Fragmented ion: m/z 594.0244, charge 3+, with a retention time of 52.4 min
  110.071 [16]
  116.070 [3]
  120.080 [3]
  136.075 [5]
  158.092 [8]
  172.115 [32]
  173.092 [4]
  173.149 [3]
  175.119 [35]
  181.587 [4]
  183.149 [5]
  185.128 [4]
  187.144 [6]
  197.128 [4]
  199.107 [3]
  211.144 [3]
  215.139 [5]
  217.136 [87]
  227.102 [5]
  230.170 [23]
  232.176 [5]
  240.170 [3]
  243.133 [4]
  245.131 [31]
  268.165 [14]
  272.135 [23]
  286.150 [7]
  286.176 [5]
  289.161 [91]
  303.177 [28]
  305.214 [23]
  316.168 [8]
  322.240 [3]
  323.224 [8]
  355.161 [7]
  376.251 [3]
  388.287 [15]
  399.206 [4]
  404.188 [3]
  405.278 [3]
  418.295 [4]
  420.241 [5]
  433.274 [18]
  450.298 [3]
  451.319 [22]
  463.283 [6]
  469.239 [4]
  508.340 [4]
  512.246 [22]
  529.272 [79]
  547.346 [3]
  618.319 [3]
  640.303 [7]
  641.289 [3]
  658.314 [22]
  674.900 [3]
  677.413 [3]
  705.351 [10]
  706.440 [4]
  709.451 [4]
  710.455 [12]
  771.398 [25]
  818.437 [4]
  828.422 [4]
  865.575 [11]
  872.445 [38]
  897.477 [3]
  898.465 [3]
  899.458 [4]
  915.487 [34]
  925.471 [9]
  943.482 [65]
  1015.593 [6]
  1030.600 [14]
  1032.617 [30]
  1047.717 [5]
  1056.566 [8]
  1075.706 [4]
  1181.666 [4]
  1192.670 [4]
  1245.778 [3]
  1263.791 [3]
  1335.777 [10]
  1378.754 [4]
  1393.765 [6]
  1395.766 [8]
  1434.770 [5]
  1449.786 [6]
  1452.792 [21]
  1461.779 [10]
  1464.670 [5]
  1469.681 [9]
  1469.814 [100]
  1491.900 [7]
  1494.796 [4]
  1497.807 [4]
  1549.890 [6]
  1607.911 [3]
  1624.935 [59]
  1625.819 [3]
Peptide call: [+304.2071]-QK[+304.2071]PISTLDNR
P(correct): 99%
Formula: C65[13C]14H136N18[15N]4O23
Theoretical neutral mass: 1779.0500 Da
Mass error: +0.8 ppm
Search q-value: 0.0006
Precursor neutral mass: 1779.051 Da
Order not shown by the fragments: none
Annotation:
175.119  y1
289.161  y2
404.188  y3
618.319  y5
705.351  y6
818.437  y7
915.487  y8
433.274  b1
865.575  b2
1075.706  b4
1263.791  b6
1491.900  b8
158.092  y1-NH3
272.135  y2-NH3
897.477  y8-H2O
898.465  y8-NH3
1245.778  b6-H2O
405.278  a1
1047.717  a4
305.214  tag ion

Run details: Taxonomy: Mus musculus. For digestion, trypsin was used. Instrument | Orbitrap Fusion Lumos.